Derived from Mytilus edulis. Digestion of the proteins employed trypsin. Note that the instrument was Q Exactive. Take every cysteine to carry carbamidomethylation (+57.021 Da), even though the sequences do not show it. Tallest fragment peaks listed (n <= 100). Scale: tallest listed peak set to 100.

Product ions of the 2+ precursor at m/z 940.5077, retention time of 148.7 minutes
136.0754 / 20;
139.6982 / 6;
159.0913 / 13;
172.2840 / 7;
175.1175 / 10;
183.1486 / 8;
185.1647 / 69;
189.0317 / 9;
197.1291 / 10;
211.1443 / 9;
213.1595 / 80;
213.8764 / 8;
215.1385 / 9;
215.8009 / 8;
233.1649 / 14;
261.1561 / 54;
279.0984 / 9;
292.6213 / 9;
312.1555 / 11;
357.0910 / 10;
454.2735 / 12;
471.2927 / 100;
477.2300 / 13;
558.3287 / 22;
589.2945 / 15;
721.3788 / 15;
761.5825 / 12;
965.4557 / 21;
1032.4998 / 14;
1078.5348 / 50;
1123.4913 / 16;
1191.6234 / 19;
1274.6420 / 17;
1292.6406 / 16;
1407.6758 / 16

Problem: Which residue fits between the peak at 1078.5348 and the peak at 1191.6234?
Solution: The gap comes to 113.0886. The residue that fits is leucine or isoleucine (L/I), residue mass 113.0841.

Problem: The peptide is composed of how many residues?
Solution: It contains 16 residues.

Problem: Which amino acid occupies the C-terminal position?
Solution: Lysine (K)

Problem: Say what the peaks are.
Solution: y2 +NK = 261.1561, y4 +PL = 471.2927, y5 +S = 558.3287, y6 +Y = 721.3788, y8 +ED = 965.4557, y9 +L = 1078.5348, y10 +L = 1191.6234, y12 +DT = 1407.6758, b2 +IV = 213.1595, y4-NH3 = 454.2735, y11-H2O = 1274.6420, a2 = 185.1647, internal PL-CO = 183.1486, internal TL-H2O = 197.1291, internal PL = 211.1443, internal TL = 215.1385, internal DY = 279.0984, internal LFDT = 477.2300, Y immonium = 136.0754

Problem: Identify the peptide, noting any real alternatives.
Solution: IVLFDTLLEDYSPLNK
Conf.: 0.99
Also possible: none found

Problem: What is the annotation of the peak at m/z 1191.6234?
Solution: The ion y10 gives the peak at m/z 1191.6234; it corresponds to the last 10 residues (LLEDYSPLNK), charge 1+.

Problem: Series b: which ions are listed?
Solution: b2.

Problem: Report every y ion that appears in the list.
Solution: y2, y4, y5, y6, y8, y9, y10 and y12.

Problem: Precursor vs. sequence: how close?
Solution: The error is +1.6 ppm relative to the theoretical m/z of 940.5062.